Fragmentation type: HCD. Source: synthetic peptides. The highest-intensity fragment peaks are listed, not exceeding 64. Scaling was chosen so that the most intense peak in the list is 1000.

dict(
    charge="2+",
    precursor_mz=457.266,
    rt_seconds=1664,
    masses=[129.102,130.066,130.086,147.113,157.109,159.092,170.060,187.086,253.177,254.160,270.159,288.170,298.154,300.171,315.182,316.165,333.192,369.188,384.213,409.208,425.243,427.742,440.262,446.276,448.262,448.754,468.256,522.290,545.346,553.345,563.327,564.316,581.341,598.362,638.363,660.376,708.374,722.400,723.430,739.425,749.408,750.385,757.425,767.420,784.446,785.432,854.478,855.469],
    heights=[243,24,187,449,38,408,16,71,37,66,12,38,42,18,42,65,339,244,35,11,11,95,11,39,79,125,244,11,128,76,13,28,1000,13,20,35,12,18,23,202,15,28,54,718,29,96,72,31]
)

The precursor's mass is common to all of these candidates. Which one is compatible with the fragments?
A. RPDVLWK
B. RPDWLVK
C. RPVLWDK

A, which is RPDVLWK.

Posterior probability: 99%
Peak labels:
y1-H2O	129.10
y1-NH3	130.09
y1	147.11
imm. W	159.09
b2	254.16
LW internal	300.17
y2-H2O	315.18
y2-NH3	316.17
y2	333.19
b3	369.19
b6²⁺	384.21
PDVL internal	425.24
a4	440.26
y3	446.28
prec-H2O²⁺	448.26
prec-NH3²⁺	448.75
b4	468.26
y4	545.35
a5	553.35
b5-H2O	563.33
b5-NH3	564.32
b5	581.34
y5	660.38
a6	739.43
b6-H2O	749.41
y6	757.43
b6	767.42